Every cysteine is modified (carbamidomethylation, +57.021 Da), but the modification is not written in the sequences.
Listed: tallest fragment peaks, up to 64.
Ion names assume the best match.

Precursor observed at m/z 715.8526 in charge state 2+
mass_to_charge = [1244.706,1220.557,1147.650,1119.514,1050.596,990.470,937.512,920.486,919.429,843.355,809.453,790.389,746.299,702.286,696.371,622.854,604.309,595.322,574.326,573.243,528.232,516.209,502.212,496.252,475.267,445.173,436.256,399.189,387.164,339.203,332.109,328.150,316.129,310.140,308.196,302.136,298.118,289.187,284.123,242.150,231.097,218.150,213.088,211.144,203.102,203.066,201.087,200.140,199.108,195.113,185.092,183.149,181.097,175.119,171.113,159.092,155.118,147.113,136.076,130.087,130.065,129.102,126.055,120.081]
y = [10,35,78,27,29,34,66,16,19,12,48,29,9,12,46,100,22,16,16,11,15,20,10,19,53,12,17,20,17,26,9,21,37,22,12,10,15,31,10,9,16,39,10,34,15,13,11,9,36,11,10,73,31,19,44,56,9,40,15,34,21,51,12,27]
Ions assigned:
129.102 → y(1)-H2O
130.087 → y(1)-NH3
147.113 → y(1)
159.092 → W immonium
183.149 → a(2)
200.140 → y(2)-H2O
211.144 → b(2)
218.150 → y(2)
284.123 → int(TEA-H2O)
289.187 → y(3)
302.136 → int(TEA)
310.140 → int(PTE-H2O)
328.150 → int(PTE)
387.164 → int(AEW)
399.189 → int(PTEA)
445.173 → int(EWE)
475.267 → y(4)
502.212 → int(WEW)
516.209 → int(EAEW)
528.232 → int(PTEAE)
573.243 → int(WEWA)
604.309 → y(5)
790.389 → y(6)
919.429 → y(7)
990.470 → y(8)
1119.514 → y(9)
1220.557 → y(10)
Sequences that fit:
1) LPTEAEWEWAAK (prob. 99%)
PTMs: none | Molecular formula: C67H95N15O20 | Mass error: +2.0 ppm | Intensity explained: 46% | Cleavages seen: 10 of 11 | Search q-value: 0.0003 | Source protein: Sulfatase-modifying factor enzyme-like domain-containing protein (TDE_2269, Q73KE9) | Residues: 199-210 | Taxon: Treponema denticola
Probably co-isolated: VSPPIQLTVTYGR [z=2] - y(1) 175.119, y(4) 496.252, y(5) 595.322, y(6) 696.371, y(7) 809.453, y(8) 937.512, y(9) 1050.596, y(10) 1147.650, y(11) 1244.706

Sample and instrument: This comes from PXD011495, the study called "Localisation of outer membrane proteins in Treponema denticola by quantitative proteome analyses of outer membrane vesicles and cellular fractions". Biological source: Treponema denticola ATCC 35405. The sample: strain: ATCC 35405. The proteins were cleaved with trypsin. Fragment spectra were generated by HCD and measured on Q Exactive.